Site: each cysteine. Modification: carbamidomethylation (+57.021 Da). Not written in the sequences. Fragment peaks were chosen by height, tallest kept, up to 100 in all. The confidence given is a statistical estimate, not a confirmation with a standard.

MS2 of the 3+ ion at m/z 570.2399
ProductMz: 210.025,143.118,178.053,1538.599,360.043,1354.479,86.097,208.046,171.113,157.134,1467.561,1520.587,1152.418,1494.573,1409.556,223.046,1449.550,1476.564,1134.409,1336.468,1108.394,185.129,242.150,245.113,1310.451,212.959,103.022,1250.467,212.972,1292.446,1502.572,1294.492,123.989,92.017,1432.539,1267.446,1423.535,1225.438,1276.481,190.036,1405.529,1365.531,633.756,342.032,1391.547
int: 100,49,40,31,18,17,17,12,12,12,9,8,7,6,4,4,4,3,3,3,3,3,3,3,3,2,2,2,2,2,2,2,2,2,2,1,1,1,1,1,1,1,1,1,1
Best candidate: GIAISDTTTTFCGTPE with a calcium ion in place of two protons (+37.947 Da); the site is not settled
Assignment confidence: 40%
Precursor neutral mass: 1707.698 Da
Peak identities: 86.097 imm(L/I), 143.118 a2, 157.134 internal-IA-CO, 171.113 b2, 185.129 internal-IA, 242.150 b3, 1134.409 y10-H2O, 1152.418 y10, 1267.446 y11, 1336.468 y12-H2O, 1354.479 y12, 1449.550 y13-H2O, 1467.561 y13, 1520.587 y14-H2O, 1538.599 y14

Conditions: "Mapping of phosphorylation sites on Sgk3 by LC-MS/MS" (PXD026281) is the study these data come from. Organism: Homo sapiens. Experimental condition: strain: Sf9 insect cells (expression host); material: purified recombinant Sgk3 protein; extract: GluC digest. The protease here was Glu-C. Instrument: Q Exactive. Fragment m/z values are singly charged equivalents where a charge could be assigned, and as recorded otherwise.